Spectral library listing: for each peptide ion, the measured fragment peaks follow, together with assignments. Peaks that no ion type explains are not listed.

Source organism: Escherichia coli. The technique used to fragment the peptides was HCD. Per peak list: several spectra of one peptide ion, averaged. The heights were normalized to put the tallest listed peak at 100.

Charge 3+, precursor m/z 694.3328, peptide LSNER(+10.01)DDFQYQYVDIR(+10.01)
	'101.071','19' (imm. Q)
	'102.055','9' (imm. E)
	'120.081','57' (imm. F)
	'136.075','80' (imm. Y)
	'173.128','15' (a2)
	'183.112','6' (b2-H2O)
	'185.127','45' (y1)
	'201.123','17' (b2)
	'298.210','100' (y2)
	'413.238','6' (y3)
	'512.307','5' (y4)
	'675.369','17' (y5)
	'786.401','7' (y6-NH3)
	'803.427','9' (y6)
	'840.370','26' (b7)
	'966.490','9' (y7)
	'987.439','7' (b8)
	'1087.505','7' (a9)
	'1115.498','7' (b9)
Reliability: near certain

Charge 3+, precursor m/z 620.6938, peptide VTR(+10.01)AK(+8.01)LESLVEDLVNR
	'102.055','5' (imm. E)
	'158.092','5' (y1-NH3)
	'175.119','27' (y1)
	'183.112','17' (b2-H2O)
	'186.123','11' (int VN-CO)
	'201.123','12' (b2)
	'214.117','5' (int VN)
	'215.138','4' (int LE-CO)
	'243.133','20' (int LE)
	'272.135','4' (y2-NH3)
	'289.162','6' (y2)
	'344.144','5' (int VED)
	'388.230','4' (y3)
	'443.250','4' (int LESL)
	'484.285','5' (y4-NH3)
	'501.313','62' (y4)
	'616.340','27' (y5)
	'727.369','4' (y6-H2O)
	'745.382','32' (y6)
	'844.451','54' (y7)
	'957.534','40' (y8)
	'1044.568','100' (y9)
	'1173.610','74' (y10)
	'1286.692','59' (y11)
Reliability: near certain

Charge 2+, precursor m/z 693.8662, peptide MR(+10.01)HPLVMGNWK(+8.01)
	'104.053','4' (imm. M)
	'110.071','75' (imm. H)
	'137.116','60' (y1-H2O)
	'155.127','35' (y1)
	'159.092','100' (imm. W)
	'281.130','40' (b2-NH3)
	'298.156','28' (b2)
	'303.113','4' (int MGN)
	'310.212','5' (int PLV)
	'323.180','12' (b5^2)
	'324.179','10' (y2-NH3)
	'341.206','23' (y2)
	'407.220','4' (a3)
	'435.216','25' (b3)
	'455.251','3' (y3)
	'617.357','13' (a5)
	'643.313','3' (y5)
	'645.351','14' (b5)
	'716.424','16' (a6)
	'744.420','11' (b6)
	'875.461','5' (b7)
	'932.486','18' (b8)
	'952.512','4' (y8)
	'1018.529','17' (a9)
	'1029.494','3' (b9-NH3)
	'1046.524','25' (b9)
Reliability: near certain

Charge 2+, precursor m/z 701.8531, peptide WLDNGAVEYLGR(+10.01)
	'102.055','2' (imm. E)
	'136.075','100' (imm. Y)
	'159.091','6' (imm. W)
	'185.127','7' (y1)
	'225.123','2' (y2-NH3)
	'228.134','14' (int GAV)
	'242.149','4' (y2)
	'243.108','17' (int NGA)
	'272.175','2' (a2)
	'518.298','2' (y4)
	'874.460','2' (y8)
	'988.501','2' (y9)
	'1103.528','2' (y10)
Reliability: near certain

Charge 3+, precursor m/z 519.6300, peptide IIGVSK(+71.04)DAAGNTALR
	'112.088','4' (imm. R-NH3)
	'158.091','4' (y1-NH3)
	'175.120','29' (y1)
	'199.181','100' (a2)
	'226.119','5' (int GVS-H2O)
	'227.176','20' (b2)
	'244.130','4' (int GVS)
	'268.165','4' (int TAL-H2O)
	'284.197','5' (b3)
	'286.177','15' (int TAL)
	'359.240','5' (y3)
	'460.288','6' (y4)
	'614.328','4' (y6-NH3)
	'628.336','7' (y12-H2O^2)
	'631.353','21' (y6)
	'702.391','15' (y7)
	'773.428','17' (y8)
	'888.454','28' (y9)
Reliability: near certain